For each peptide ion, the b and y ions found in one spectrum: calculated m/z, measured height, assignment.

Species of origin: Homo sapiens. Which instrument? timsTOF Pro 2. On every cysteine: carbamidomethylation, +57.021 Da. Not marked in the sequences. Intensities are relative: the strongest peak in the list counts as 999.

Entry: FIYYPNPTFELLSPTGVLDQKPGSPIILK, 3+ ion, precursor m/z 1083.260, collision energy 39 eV
424.223 256 b3+
587.286 256 b4+
798.382 282 b6+
1225.699 564 y23++
1331.247 999 y25++
1412.778 666 y26++
1494.310 564 y27++

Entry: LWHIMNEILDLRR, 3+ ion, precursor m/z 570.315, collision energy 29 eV
393.253 737 y6++
437.230 999 b3+
444.304 340 y3+
514.796 407 y8++
580.316 882 y9++
636.858 398 y10++
705.388 330 y11++
924.440 747 b7+
1037.524 242 b8+

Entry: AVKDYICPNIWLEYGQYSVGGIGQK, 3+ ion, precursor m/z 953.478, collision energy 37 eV
275.171 113 y2+
332.193 505 y3+
445.277 463 y4+
502.298 484 y5+
547.285 103 y11++
559.320 752 y6+
577.298 608 b5+
587.800 103 b10++
628.817 608 y12++
658.388 659 y7+
680.840 659 b11++
690.382 350 b6+
737.382 402 b12++
745.420 608 y8+
749.880 103 y14++
801.903 309 b13++
842.920 103 y15++
850.413 608 b7+
883.435 103 b14++
899.462 556 y16++
908.484 268 y9+
947.466 927 b8+
975.975 669 b16++
1005.010 237 y18++
1036.542 103 y10+
1057.506 103 b17++
1061.508 247 b9+
1085.025 556 y19++
1093.564 999 y11+
1101.022 340 b18++
1141.567 227 y20++
1174.593 474 b10+
1256.627 474 y12+
1280.612 103 y22++
1292.631 237 b23++
1360.672 113 b11+
1385.670 278 y13+
1473.756 237 b12+
1498.754 350 y14+
1602.798 113 b13+

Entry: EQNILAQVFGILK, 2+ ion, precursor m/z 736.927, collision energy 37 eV
258.108 363 b2+
260.197 409 y2+
372.151 515 b3+
373.281 250 y3+
430.302 605 y4+
485.235 204 b4+
577.371 999 y5+
598.320 522 b5+
669.357 83 b6+
676.439 560 y6+
804.498 484 y7+
875.535 833 y8+
988.619 848 y9+
1043.552 76 b9+
1100.573 76 b10+
1101.703 401 y10+
1215.746 340 y11+

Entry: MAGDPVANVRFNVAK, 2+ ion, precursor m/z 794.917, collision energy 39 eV
375.133 790 b4+
472.186 193 b5+
642.292 580 b7+
1018.579 999 y9+
1214.700 177 y11+
1386.749 354 y13+

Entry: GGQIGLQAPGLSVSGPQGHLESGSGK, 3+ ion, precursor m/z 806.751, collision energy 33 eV
243.109 252 b3+
291.166 161 y3+
356.193 343 b4+
413.214 328 b5+
435.220 202 y5+
526.298 444 b6+
548.773 257 y11++
564.262 222 y6+
577.283 222 y12++
620.799 55 y13++
654.357 399 b7+
713.850 126 y15++
725.394 161 b8+
798.902 126 y17++
822.447 252 b9+
847.429 999 y18++
871.427 111 y9+
871.453 55 b19++
882.947 459 y19++
927.995 237 b20++
946.977 55 y20++
992.552 126 b11+
1003.519 313 y21++
1032.029 484 y22++
1088.572 207 y23++
1153.560 202 y12+
1240.592 116 y13+
1426.692 131 y15+

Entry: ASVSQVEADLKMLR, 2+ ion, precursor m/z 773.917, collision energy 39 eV
345.177 348 b4+
419.243 333 y3+
547.338 319 y4+
660.423 579 y5+
775.449 999 y6+
846.487 420 y7+
975.529 608 y8+
1074.598 492 y9+
1202.656 666 y10+
1289.688 608 y11+

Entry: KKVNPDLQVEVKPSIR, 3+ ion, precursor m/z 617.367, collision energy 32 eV
470.309 223 b4+
472.288 456 y4+
528.314 601 y9++
584.856 553 y10++
600.383 999 y5+
682.388 504 b6+
690.896 437 y12++
699.451 330 y6+
795.472 330 b7+
828.494 650 y7+
923.531 194 b8+
927.562 340 y8+
1022.599 340 b9+
1168.705 291 y10+
1380.785 417 y12+

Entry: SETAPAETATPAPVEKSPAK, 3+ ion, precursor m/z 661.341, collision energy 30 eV
217.082 648 b2+
315.203 225 y3+
318.130 558 b3+
389.167 414 b4+
402.235 459 y4+
428.250 333 y8++
486.219 450 b5+
512.295 414 y10++
530.330 477 y5+
562.819 270 y11++
648.862 747 y13++
659.372 450 y6+
713.383 189 y14++
748.901 450 y15++
758.441 108 y7+
797.428 999 y16++
832.946 288 y17++
855.493 90 y8+
883.470 450 y18++
926.531 207 y9+
1023.583 387 y10+
1124.631 243 y11+
1195.668 189 y12+
1425.758 387 y14+

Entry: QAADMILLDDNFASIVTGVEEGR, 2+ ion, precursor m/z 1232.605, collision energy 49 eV
490.226 758 y4+
589.294 161 y5+
630.292 338 b6+
646.315 999 y6+
747.363 919 y7+
846.432 161 y8+
856.460 193 b8+
959.516 161 y9+
1046.548 403 y10+
1418.662 596 b13+

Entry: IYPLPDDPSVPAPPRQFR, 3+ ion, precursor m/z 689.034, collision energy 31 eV
277.155 127 b2+
374.207 98 b3+
436.248 460 y7++
484.775 548 y8++
487.292 225 b4+
626.352 999 y11++
683.865 607 y12++
789.905 588 y14++
814.398 225 b7+
846.447 382 y15++
872.457 206 b16++
894.973 607 y16++

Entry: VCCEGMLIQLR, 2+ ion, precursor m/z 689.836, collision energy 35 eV
260.106 845 b2+
288.203 891 y2+
416.262 999 y3+
529.346 661 y4+
549.180 169 b4+
606.201 615 b5+
642.430 938 y5+
773.470 860 y6+
830.492 784 y7+
850.326 169 b7+
959.534 584 y8+
1119.565 584 y9+

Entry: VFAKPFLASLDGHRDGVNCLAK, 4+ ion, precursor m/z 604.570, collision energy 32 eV
218.150 500 y2+
247.144 593 b2+
331.234 312 y3+
491.265 156 y4+
605.308 718 y5+
613.807 843 y11++
671.320 999 y12++
690.397 609 b6+
704.376 812 y6+
727.862 874 y13++
771.378 859 y14++
803.481 718 b7+
806.897 203 y15++
874.519 156 b8+
936.973 343 y17++
985.499 156 y18++